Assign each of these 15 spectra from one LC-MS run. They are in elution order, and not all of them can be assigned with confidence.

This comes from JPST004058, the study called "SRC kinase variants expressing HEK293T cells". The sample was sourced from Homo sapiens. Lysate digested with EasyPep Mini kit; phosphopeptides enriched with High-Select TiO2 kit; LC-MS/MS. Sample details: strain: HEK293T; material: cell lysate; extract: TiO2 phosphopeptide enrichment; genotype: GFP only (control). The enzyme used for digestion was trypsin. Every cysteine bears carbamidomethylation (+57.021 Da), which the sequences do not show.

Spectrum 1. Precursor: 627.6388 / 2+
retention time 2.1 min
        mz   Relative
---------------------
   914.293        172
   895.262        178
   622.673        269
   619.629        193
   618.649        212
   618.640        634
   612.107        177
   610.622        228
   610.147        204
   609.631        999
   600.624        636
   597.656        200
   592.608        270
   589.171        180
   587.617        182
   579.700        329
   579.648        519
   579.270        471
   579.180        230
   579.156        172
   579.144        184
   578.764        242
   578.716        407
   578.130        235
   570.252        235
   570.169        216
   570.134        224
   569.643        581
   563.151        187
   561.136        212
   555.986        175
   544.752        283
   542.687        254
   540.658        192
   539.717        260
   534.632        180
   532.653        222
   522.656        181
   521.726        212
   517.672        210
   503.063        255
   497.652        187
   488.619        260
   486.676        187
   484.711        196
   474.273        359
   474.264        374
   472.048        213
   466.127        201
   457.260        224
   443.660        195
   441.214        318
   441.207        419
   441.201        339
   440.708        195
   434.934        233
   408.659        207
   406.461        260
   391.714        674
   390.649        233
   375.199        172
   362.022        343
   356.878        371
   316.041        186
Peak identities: nothing assigned
Candidates, best first: unknown

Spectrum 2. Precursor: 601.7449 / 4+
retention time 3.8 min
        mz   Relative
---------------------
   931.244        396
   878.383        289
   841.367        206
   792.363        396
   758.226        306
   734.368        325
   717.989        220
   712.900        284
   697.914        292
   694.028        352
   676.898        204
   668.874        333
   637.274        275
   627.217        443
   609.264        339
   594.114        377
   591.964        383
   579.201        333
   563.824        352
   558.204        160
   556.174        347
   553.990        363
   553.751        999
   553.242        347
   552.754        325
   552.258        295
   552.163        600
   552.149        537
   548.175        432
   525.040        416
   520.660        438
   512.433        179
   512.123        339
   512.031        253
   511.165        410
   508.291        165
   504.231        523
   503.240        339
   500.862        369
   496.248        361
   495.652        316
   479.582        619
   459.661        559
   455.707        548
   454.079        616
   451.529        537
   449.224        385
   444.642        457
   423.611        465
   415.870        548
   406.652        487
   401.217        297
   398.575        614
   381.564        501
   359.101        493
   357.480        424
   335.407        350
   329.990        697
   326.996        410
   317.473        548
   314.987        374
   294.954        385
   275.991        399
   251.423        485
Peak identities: nothing assigned
Candidates, best first: unassigned

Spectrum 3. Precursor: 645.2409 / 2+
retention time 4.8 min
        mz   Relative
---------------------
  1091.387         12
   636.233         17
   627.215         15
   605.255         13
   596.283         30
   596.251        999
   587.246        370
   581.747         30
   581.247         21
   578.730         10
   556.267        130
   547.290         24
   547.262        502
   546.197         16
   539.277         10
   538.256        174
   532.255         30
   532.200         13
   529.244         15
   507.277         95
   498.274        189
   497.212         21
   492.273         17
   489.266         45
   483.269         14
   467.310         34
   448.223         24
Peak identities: nothing assigned
Candidates, best first: no confident match

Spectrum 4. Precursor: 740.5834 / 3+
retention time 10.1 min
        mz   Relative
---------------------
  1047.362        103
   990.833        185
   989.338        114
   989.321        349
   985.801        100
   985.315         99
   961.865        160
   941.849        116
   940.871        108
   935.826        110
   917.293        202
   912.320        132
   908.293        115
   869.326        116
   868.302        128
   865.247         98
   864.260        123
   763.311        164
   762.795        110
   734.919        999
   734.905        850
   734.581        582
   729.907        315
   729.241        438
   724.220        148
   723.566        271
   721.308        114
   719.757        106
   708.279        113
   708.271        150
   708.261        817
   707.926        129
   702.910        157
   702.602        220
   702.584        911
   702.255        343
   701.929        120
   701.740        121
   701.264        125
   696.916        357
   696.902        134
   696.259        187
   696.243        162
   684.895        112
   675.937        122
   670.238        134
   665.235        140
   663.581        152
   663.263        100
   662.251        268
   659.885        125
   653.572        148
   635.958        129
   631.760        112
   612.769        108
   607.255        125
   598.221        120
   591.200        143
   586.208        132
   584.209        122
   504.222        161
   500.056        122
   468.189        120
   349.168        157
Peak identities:
349.17 y(3) +DSK
607.26 y(5) +EE
721.31 y(6) +N
701.74 y(10)(2+)
917.29 y(14)(2+)
989.32 y(16)(2+) +GS
659.89 y(16)(3+)
985.32 y(8)-H2O
868.30 y(14)-H3PO4(2+)
908.29 y(14)-H2O(2+)
598.22 b(6)-H2O
707.93 p-H3PO4(3+)
734.58 p-H2O(3+)
734.91 p-NH3(3+)
734.92 p-H2O(3+) M+1
Candidates, best first: {"QNGSNDSDRY(ph)S(ph)DNEEDSK": "60%", "QNGSNDS(ph)DRYS(ph)DNEEDSK": "20%"}
These differ only in where the modification sits.

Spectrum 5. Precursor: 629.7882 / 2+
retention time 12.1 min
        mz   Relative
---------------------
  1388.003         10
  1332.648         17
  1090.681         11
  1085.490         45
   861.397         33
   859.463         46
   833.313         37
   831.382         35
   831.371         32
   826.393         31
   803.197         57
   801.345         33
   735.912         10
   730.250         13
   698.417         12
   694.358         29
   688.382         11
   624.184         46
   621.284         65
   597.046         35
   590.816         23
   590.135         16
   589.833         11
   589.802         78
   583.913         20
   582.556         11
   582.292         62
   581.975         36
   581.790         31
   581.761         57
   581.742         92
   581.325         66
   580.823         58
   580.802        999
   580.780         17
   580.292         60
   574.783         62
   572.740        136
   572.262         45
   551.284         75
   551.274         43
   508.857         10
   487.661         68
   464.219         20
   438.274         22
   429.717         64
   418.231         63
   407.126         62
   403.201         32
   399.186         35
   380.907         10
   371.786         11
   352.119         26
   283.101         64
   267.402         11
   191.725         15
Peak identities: nothing assigned
Candidates, best first: no confident match

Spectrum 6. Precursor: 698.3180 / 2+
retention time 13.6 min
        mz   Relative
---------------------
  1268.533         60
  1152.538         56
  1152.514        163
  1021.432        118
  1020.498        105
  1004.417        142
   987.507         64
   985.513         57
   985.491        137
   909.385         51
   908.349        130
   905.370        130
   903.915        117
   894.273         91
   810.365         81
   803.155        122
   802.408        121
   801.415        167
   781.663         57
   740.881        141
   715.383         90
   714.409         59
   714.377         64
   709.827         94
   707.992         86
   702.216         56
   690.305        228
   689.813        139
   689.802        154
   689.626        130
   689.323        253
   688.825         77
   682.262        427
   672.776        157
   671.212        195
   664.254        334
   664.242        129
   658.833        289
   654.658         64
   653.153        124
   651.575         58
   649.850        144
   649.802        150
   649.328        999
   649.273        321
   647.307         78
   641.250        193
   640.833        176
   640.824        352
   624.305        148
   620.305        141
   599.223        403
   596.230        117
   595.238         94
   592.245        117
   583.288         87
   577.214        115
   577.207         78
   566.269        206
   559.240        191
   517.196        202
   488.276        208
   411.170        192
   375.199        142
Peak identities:
375.20 y(3) +NNK
488.28 y(4) +L
714.38 y(6) +PE
801.42 y(7) +S
985.49 y(9) +PS
1152.51 y(10) +S(ph)
682.26 b(6)
908.35 b(8) +PE
1021.43 b(9) +L
577.21 b(5)-H2O
664.24 b(6)-H2O
810.37 b(8)-H3PO4
1004.42 b(9)-NH3
559.24 b(10)-H2O(2+)
649.33 p-H3PO4(2+)
689.32 p-H2O(2+)
689.80 p-NH3(2+)
690.31 p-NH3(2+) M+1
Candidates, best first: {"SRS(ph)PSSPELNNK": "90%", "S(ph)RSPSSPELNNK": "10%"}
These differ only in where the modification sits.

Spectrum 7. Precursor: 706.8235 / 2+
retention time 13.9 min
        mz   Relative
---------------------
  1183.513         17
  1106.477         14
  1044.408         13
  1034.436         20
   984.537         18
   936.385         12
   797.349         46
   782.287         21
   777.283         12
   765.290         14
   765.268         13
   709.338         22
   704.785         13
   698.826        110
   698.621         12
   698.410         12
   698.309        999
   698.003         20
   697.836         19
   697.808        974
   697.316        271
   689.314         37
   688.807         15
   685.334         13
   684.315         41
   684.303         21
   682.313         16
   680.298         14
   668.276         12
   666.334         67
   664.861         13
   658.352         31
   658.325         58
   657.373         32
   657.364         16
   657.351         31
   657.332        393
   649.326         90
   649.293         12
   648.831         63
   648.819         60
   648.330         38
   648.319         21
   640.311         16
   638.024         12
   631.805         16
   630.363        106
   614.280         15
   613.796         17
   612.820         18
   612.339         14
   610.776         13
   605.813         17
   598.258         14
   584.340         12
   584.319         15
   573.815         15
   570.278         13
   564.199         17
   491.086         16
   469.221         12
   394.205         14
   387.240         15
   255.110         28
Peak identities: nothing assigned
Candidates, best first: unidentified

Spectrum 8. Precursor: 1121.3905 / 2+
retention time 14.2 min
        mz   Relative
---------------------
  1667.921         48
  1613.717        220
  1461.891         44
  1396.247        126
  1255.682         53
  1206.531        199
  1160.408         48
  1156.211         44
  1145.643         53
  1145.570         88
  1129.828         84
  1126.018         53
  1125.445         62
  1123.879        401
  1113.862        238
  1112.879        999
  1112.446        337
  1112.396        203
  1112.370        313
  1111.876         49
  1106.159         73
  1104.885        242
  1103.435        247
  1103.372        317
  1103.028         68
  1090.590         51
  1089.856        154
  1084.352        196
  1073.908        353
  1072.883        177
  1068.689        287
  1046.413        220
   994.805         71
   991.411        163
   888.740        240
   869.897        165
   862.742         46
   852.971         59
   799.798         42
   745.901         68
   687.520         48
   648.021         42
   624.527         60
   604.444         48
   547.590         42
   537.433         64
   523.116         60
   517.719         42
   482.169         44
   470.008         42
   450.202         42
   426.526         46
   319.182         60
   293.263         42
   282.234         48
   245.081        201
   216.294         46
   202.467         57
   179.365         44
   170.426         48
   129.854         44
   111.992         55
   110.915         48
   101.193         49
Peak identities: nothing assigned
Candidates, best first: unknown

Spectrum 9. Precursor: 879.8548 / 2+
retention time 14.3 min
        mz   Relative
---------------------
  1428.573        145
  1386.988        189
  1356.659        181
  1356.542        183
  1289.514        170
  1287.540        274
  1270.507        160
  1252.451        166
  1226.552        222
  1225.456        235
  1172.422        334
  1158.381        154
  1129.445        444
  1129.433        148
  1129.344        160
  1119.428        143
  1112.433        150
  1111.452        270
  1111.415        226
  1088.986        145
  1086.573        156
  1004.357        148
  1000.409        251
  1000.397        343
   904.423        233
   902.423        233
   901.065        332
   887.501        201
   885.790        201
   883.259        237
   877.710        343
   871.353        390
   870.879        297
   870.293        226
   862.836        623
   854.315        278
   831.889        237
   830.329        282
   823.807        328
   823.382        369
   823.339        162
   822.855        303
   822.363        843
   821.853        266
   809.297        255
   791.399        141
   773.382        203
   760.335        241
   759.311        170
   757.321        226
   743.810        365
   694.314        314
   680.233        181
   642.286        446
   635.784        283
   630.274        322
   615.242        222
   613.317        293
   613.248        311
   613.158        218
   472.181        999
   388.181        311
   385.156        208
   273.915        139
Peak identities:
385.16 y(3) +S(ph)AK
472.18 y(4) +S
642.29 y(6) +AV
757.32 y(7) +D
871.35 y(8) +N
1000.40 y(9) +E
1129.45 y(10) +E
630.27 b(5)
759.31 b(6) +E
1287.54 b(11)
773.38 y(8)-H3PO4
854.32 y(8)-NH3
902.42 y(9)-H3PO4
1111.42 y(10)-H2O
1112.43 y(10)-NH3
694.31 y(13)-H3PO4(2+)
613.25 b(5)-NH3
1270.51 b(11)-NH3
1356.54 b(12)-H2O
Candidates, best first: {"LCNNQEENDAVSS(ph)AK": "65%", "LCNNQEENDAVS(ph)SAK": "30%"}
These differ only in where the modification sits.

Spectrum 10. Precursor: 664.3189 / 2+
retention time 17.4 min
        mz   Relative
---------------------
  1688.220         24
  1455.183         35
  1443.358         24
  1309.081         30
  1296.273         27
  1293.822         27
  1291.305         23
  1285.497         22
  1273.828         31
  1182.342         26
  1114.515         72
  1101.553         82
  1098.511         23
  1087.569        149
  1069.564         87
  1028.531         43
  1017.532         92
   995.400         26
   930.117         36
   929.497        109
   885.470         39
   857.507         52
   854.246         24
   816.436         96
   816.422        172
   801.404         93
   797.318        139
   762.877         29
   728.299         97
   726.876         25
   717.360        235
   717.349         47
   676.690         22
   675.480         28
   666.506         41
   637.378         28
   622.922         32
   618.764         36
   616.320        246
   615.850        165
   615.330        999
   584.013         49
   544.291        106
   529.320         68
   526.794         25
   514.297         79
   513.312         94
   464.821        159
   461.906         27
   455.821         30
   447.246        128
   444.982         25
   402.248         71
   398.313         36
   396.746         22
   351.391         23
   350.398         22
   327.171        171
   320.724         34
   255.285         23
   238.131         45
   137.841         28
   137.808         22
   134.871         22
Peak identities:
728.30 y(5)
1114.52 y(9)
513.31 b(6)
885.47 b(9) +SRE
717.35 y(6)-H3PO4
797.32 y(6)-H2O
816.42 y(7)-H3PO4
929.50 y(8)-H3PO4
1087.57 y(10)-H3PO4
544.29 y(10)-H3PO4(2+)
615.33 p-H3PO4(2+)
Candidates, best first: {"AAASLVSREES(ph)K": "95%"}

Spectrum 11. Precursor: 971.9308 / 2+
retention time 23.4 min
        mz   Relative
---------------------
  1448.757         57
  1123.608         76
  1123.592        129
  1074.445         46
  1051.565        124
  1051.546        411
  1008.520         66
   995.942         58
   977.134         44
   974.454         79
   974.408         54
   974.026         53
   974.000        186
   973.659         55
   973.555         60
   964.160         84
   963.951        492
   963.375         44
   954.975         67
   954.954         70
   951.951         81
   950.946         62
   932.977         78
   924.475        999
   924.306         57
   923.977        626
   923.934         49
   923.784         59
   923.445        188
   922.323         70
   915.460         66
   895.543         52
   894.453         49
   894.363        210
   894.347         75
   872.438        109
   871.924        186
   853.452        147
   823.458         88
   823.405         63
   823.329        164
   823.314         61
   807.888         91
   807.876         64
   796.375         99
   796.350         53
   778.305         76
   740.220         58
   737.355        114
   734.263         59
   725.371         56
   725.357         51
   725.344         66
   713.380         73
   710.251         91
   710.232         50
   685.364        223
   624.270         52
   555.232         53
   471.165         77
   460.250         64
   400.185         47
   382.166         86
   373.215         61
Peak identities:
823.31 y(6)
894.35 y(7) +A
796.38 b(6)
1448.76 b(12)
796.35 y(7)-H3PO4
Candidates, best first: {"YEFLWGPRAKAET(ph)S(ph)K": "35%"}

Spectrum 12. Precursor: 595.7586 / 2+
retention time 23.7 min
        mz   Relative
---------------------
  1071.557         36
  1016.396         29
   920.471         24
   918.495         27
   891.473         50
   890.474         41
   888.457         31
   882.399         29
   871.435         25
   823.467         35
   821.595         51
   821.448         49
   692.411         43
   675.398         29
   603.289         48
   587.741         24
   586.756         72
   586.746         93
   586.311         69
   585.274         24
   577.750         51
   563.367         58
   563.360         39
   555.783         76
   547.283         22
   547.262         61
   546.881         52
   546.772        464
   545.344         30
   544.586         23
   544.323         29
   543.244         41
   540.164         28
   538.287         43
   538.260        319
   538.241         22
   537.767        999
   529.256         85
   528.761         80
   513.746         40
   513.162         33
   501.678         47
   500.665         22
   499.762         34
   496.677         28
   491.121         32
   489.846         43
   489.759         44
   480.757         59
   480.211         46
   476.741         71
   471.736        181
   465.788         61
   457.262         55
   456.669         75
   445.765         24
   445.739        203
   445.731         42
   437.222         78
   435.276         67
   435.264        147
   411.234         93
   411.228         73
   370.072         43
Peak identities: nothing assigned
Candidates, best first: unassigned

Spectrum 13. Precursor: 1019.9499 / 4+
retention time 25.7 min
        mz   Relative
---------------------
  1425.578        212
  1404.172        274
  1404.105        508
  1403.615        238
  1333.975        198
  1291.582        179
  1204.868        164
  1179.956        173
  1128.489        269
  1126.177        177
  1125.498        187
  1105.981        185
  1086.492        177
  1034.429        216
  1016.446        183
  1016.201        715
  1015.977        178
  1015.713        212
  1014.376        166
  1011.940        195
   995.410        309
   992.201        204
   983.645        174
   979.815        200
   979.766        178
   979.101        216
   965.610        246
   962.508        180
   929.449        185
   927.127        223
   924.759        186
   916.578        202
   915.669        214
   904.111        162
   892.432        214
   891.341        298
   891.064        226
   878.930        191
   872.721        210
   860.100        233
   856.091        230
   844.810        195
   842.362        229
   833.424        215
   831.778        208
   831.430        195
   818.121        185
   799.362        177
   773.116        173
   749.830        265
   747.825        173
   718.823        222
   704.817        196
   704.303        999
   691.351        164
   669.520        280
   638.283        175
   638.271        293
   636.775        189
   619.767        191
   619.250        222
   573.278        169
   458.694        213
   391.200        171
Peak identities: nothing assigned
Candidates, best first: no peptide assigned

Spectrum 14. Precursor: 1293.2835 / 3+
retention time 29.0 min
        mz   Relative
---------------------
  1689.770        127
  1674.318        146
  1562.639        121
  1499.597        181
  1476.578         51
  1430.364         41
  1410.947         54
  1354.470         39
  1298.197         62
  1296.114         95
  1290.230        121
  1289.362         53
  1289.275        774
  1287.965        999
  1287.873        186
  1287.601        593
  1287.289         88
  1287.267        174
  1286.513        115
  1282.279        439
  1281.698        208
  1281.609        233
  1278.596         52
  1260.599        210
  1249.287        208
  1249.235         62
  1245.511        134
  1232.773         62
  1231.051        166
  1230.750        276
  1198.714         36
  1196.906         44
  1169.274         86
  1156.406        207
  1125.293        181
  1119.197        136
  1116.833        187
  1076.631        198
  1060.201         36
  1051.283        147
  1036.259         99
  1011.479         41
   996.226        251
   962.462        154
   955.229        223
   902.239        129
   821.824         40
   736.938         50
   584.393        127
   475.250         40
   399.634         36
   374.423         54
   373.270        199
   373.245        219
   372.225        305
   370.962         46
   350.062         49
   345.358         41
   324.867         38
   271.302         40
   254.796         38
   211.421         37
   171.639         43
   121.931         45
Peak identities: nothing assigned
Candidates, best first: unidentified

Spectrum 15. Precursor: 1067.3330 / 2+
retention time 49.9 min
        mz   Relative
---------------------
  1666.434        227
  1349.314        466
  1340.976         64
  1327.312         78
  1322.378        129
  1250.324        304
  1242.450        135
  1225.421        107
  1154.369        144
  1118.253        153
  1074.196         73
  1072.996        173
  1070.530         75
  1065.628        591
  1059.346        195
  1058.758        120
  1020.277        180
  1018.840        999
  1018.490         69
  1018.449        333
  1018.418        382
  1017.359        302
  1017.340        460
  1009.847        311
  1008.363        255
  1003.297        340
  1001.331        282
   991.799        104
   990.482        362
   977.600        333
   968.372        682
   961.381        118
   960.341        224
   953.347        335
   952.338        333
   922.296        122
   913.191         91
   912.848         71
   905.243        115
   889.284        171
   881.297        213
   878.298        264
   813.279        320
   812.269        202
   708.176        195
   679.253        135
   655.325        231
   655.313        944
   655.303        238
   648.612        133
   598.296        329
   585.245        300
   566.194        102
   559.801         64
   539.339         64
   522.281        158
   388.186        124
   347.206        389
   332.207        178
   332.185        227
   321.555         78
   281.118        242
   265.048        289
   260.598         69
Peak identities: nothing assigned
Candidates, best first: no reliable match